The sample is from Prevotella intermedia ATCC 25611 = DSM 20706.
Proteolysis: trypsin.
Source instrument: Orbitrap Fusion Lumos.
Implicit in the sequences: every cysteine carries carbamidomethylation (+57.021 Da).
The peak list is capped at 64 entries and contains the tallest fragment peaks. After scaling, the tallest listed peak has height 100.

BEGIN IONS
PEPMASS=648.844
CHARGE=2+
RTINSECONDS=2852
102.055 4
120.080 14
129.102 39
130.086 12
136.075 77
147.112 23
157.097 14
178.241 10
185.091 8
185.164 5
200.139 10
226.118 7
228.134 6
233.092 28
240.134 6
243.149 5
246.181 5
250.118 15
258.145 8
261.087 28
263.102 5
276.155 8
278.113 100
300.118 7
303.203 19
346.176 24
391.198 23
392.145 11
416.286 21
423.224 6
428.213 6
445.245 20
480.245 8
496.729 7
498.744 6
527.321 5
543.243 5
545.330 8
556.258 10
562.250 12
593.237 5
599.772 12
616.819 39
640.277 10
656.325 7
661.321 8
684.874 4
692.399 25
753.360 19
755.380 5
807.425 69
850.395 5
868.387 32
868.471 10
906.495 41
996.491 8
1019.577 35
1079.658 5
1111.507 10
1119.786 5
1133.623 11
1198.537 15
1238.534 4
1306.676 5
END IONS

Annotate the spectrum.
278.113 [b(2)+], 136.075 [immonium Y], 807.425 [y(7)+], 906.495 [y(8)+], 129.102 [y(1)-H2O+], 1019.577 [y(9)+], 261.087 [b(2)-NH3+], 692.399 [y(6)+], 147.112 [y(1)+], 391.198 [b(3)+], 416.286 [y(4)+], 303.203 [y(3)+], 250.118 [a(2)+], 120.080 [immonium F], 157.097 [int(GV)], 130.086 [y(1)-NH3+], 1133.623 [y(10)+], 392.145 [int(DFE)], 200.139 [int(NL-CO)], 545.330 [y(5)+], 228.134 [int(NL)], 263.102 [int(DF)], 527.321 [y(5)-H2O+], 246.181 [y(2)+], 102.055 [immonium E]

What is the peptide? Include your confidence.
YNLVDFELGVK, 0.99

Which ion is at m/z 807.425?
The identity of the m/z 807.425 peak is y(7)+: the last 7 residues (DFELGVK), charge 1+.